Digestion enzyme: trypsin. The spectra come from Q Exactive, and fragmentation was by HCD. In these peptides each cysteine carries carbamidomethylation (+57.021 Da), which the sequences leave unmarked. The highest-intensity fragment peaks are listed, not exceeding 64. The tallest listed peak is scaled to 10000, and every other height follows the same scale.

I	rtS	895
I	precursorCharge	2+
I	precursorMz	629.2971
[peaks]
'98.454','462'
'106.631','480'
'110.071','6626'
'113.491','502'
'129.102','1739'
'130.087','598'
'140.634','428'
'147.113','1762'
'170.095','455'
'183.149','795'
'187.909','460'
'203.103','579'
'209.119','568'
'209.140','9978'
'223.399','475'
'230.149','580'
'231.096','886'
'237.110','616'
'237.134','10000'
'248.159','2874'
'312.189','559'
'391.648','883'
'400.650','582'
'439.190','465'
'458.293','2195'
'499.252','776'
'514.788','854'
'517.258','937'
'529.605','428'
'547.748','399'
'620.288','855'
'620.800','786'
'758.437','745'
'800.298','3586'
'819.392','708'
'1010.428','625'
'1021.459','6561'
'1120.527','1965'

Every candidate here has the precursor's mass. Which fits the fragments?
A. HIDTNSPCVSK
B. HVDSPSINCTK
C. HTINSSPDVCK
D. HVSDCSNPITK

D, sequence HVSDCSNPITK.

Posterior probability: 99%
Peak identities: 110.07 H immonium; 129.10 y1-H2O; 130.09 y1-NH3; 147.11 y1; 209.14 a2; 230.15 y2-H2O; 237.13 b2; 248.16 y2; 312.19 int(PIT); 391.65 b7-H2O++; 400.65 b7++; 439.19 b4; 458.29 y4; 620.29 prec-H2O++; 800.30 b7; 819.39 y7; 1010.43 b9; 1021.46 y9; 1120.53 y10